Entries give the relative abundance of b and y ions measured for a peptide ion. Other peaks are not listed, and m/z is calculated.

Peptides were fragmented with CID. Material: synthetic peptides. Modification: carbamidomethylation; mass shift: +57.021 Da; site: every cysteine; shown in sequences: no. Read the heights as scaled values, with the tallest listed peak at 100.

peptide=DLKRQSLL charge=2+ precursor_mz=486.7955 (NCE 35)
mz[229.118]=4 <b2> / mz[245.186]=2 <y2> / mz[321.190]=1 <b5²⁺> / mz[332.218]=1 <y3> / mz[364.706]=5 <b6²⁺> / mz[372.740]=19 <y6²⁺> / mz[421.248]=15 <b7²⁺> / mz[429.282]=100 <y7²⁺> / mz[460.277]=1 <y4> / mz[513.314]=2 <b4> /
mz[616.378]=12 <y5> / mz[641.373]=5 <b5> / mz[728.405]=4 <b6> / mz[744.473]=9 <y6> / mz[841.489]=3 <b7>

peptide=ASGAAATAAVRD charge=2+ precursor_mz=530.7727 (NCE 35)
mz[216.098]=3 <b3> / mz[287.135]=12 <b4> / mz[290.146]=25 <y2> / mz[358.172]=17 <b5> / mz[389.214]=18 <y3> / mz[423.227]=10 <y9²⁺> / mz[429.209]=23 <b6> / mz[451.738]=4 <y10²⁺> / mz[460.251]=39 <y4> / mz[464.254]=100 <b11²⁺> /
mz[495.254]=7 <y11²⁺> / mz[601.294]=13 <b8> / mz[632.336]=52 <y6> / mz[672.331]=10 <b9> / mz[703.373]=51 <y7> / mz[771.400]=16 <b10> / mz[774.410]=29 <y8> / mz[845.448]=10 <y9> / mz[902.469]=7 <y10>

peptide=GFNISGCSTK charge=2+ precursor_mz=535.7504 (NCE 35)
mz[205.097]=5 <b2> / mz[248.160]=3 <y2> / mz[276.626]=1 <y5²⁺> / mz[319.140]=21 <b3> / mz[320.142]=4 <y6²⁺> / mz[335.193]=6 <y3> / mz[432.224]=32 <b4> / mz[433.705]=27 <y8²⁺> / mz[495.223]=6 <y4> / mz[507.240]=21 <y9²⁺> /
mz[519.256]=24 <b5> / mz[552.245]=40 <y5> / mz[576.278]=3 <b6> / mz[639.277]=100 <y6> / mz[736.308]=5 <b7> / mz[752.361]=24 <y7> / mz[823.340]=5 <b8> / mz[866.404]=23 <y8> / mz[924.388]=14 <b9>

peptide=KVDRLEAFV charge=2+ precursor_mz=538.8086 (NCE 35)
mz[265.155]=9 <y2> / mz[336.192]=1 <y3> / mz[343.198]=3 <b3> / mz[371.216]=5 <b6²⁺> / mz[406.735]=9 <b7²⁺> / mz[465.234]=1 <y4> / mz[480.269]=100 <b8²⁺> / mz[499.299]=4 <b4> / mz[612.383]=3 <b5> / mz[734.420]=8 <y6> /
mz[741.425]=15 <b6> / mz[812.462]=18 <b7> / mz[849.446]=15 <y7> / mz[948.515]=18 <y8> / mz[959.531]=8 <b8>

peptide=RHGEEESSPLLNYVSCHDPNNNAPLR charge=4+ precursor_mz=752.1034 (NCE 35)
mz[275.788]=1 <b7³⁺> / mz[294.167]=5 <b2> / mz[305.141]=3 <b5²⁺> / mz[342.693]=1 <y6²⁺> / mz[351.189]=1 <b3> / mz[369.662]=15 <b6²⁺> / mz[374.844]=1 <b10³⁺> / mz[385.256]=10 <y3> / mz[413.178]=10 <b7²⁺> / mz[436.535]=1 <y11³⁺> /
mz[448.241]=35 <y8²⁺> / mz[450.553]=1 <b12³⁺> / mz[456.293]=20 <y4> / mz[480.231]=5 <b4> / mz[498.569]=2 <y13³⁺> / mz[505.220]=9 <b9²⁺> / mz[505.754]=2 <y9²⁺> / mz[552.923]=4 <y14³⁺> / mz[561.762]=23 <b10²⁺> / mz[566.941]=3 <b15³⁺> /
mz[570.336]=9 <y5> / mz[574.284]=9 <y10²⁺> / mz[590.937]=5 <y15³⁺> / mz[609.274]=10 <b5> / mz[618.304]=65 <b11²⁺> / mz[620.284]=6 <b16³⁺> / mz[628.632]=6 <y16³⁺> / mz[654.299]=14 <y11²⁺> / mz[666.327]=9 <y17³⁺> / mz[675.326]=49 <b12²⁺> /
mz[684.379]=7 <y6> / mz[697.815]=23 <y12²⁺> / mz[698.678]=100 <y18³⁺> / mz[704.313]=10 <b18³⁺> / mz[727.688]=22 <y19³⁺> / mz[736.664]=8 <b19³⁺> / mz[738.317]=39 <b6> / mz[756.857]=7 <b13²⁺> / mz[774.678]=3 <b20³⁺> / mz[798.422]=12 <y7> /
mz[806.392]=37 <b14²⁺> / mz[812.693]=5 <b21³⁺> / mz[825.349]=13 <b7> / mz[828.881]=40 <y14²⁺> / mz[842.727]=3 <y22³⁺> / mz[849.908]=7 <b15²⁺> / mz[850.707]=20 <b22³⁺> / mz[874.386]=21 <b23³⁺> / mz[885.902]=86 <y15²⁺> / mz[895.474]=23 <y8> /
mz[904.749]=3 <y24³⁺> / mz[906.737]=3 <b24³⁺> / mz[912.381]=46 <b8> / mz[929.923]=7 <b16²⁺> / mz[942.445]=32 <y16²⁺> / mz[944.432]=8 <b25³⁺> / mz[950.435]=3 <y25³⁺> / mz[998.987]=12 <y17²⁺> / mz[1010.501]=6 <y9> / mz[1047.513]=92 <y18²⁺> /
mz[1055.966]=8 <b18²⁺> / mz[1091.029]=9 <y19²⁺> / mz[1122.517]=6 <b10> / mz[1134.545]=13 <y20²⁺> / mz[1147.560]=1 <y10> / mz[1161.514]=2 <b20²⁺> / mz[1199.066]=1 <y21²⁺> / mz[1235.601]=3 <b11>

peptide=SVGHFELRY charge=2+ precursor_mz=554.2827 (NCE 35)
mz[187.108]=3 <b2> / mz[338.182]=6 <y2> / mz[381.188]=14 <b4> / mz[432.722]=39 <y6²⁺> / mz[451.266]=31 <y3> / mz[461.233]=100 <y7²⁺> / mz[463.746]=32 <b8²⁺> / mz[510.767]=11 <y8²⁺> / mz[528.257]=21 <b5> / mz[580.309]=25 <y4> /
mz[657.299]=15 <b6> / mz[727.377]=65 <y5> / mz[770.383]=3 <b7> / mz[864.436]=4 <y6> / mz[921.458]=25 <y7>